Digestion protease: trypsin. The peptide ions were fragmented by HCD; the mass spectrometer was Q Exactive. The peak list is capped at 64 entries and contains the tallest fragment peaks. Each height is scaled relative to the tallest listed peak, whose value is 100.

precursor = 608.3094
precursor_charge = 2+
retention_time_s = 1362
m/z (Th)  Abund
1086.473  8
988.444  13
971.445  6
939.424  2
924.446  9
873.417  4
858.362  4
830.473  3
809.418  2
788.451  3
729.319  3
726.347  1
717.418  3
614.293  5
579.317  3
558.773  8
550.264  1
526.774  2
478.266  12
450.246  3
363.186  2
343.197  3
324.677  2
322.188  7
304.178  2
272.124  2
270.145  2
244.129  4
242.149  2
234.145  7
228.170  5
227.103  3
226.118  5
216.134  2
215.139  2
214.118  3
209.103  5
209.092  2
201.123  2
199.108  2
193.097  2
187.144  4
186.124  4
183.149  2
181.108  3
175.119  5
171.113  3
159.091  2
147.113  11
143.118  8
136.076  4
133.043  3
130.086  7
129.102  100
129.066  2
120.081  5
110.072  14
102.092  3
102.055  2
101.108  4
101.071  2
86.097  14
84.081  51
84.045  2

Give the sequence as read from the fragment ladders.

The precursor ion (m/z 608.3094, charge 2+) has a neutral mass of 1214.604 Da.

y-ion series, C-terminus onward, starting at 19.018 (water plus a proton):
y1 147.113: +128.095 = K
y2 234.145: +87.032 = S
y4 478.266: +244.121 = a gap that fits F + P, or L/I + M (order open)
y5 579.317: +101.051 = T
y6 726.347: +147.030 = M(+15.99)
y7 873.417: +147.070 = F
y8 988.444: +115.027 = D
Last y -> MH+ (whole peptide): 227.17 = a gap that fits K + V (order open)

b fragments, read from the N-terminus, starting with one proton (1.007):
b2 228.170: +227.163 = a gap that fits K + V (order open)
b3 343.197: +115.027 = D

That gives (227.163 Da)DFM[+15.9949]T(244.121 Da)SK; these steps do not settle the rest.

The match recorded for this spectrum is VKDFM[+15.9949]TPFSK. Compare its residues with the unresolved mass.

The gap of 227.163 is VK, calculated 227.163.
The gap of 244.121 is PF, calculated 244.121.
The peptide's calculated mass is 1214.601 Da.

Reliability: confident
Peak assignments:
147.113	y1
234.145	y2
478.266	y4
579.317	y5
726.347	y6
873.417	y7
988.444	y8
558.773	y9(2+)
228.170	b2
343.197	b3
129.102	y1-H2O
130.086	y1-NH3
216.134	y2-H2O
809.418	y7-CH4SO
924.446	y8-CH4SO
526.774	y9-CH4SO(2+)
550.264	y9-NH3(2+)
84.081	imm. K-NH3
101.108	imm. K
120.081	imm. F